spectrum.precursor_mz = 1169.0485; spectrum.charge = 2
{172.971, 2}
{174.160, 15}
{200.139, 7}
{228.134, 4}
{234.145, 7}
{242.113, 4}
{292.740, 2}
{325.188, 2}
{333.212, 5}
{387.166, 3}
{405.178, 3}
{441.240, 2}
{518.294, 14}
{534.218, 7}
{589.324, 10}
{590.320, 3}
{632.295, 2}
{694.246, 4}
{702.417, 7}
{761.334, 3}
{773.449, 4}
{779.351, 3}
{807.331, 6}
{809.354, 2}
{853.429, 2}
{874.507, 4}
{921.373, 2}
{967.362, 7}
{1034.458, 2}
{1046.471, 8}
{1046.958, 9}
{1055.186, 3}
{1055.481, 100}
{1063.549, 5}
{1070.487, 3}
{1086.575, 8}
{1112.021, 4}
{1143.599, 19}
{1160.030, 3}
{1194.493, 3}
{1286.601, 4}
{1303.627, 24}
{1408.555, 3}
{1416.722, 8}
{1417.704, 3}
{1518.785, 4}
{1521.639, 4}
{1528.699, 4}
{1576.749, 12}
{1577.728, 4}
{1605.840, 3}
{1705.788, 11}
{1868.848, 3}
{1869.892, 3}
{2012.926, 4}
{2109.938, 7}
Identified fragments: 234.145 y2 +SK; 333.212 y3 +V; 518.294 y5 +GQ; 589.324 y6 +A; 702.417 y7 +L; 773.449 y8 +A; 874.507 y9 +T; 1086.575 y11 +PD; 1143.599 y12 +G; 1303.627 y13 +C(+57.02); 1416.722 y14 +I; 1576.749 y15 +C(+57.02); 1705.788 y16 +E; 1868.848 y17 +Y; 2012.926 y19 +GS; 2109.938 y20 +P; 1055.481 y20(2+); 1112.021 y21(2+) +L; 228.134 b2 +NL; 325.188 b3 +P; 632.295 b6 +GSY; 761.334 b7 +E; 921.373 b8 +C(+57.02); 1034.458 b9 +I; 1194.493 b10 +C(+57.02); 1286.601 y13-NH3; 1046.471 y20-H2O(2+); 1046.958 y20-NH3(2+); 200.139 a2; 1160.030 p-H2O(2+); 242.113 PGS internal; 405.178 PGSY internal; 534.218 PGSYE internal; 694.246 PGSYEC(+57.02) internal
Assignment: NLPGSYEC(+57.02)IC(+57.02)GPDTALAGQVSK, very likely, 90%
Modified residues: carbamidomethylation on C8 and carbamidomethylation on C10; Theoretical neutral mass: 2336.0777 Da; Mass error: +2.0 ppm; Matched intensity: 79%; Bond coverage: 17 of 21

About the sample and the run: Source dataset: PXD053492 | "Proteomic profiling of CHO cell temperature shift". Organism: Cricetulus griseus. Sample details: strain: CHO-K1 (monoclonal antibody producing); material: cells; medium: SFM-II; treatment: temperature shift to 31 °C. Enzymatic digestion was performed using trypsin. Acquisition: HCD on Orbitrap Eclipse.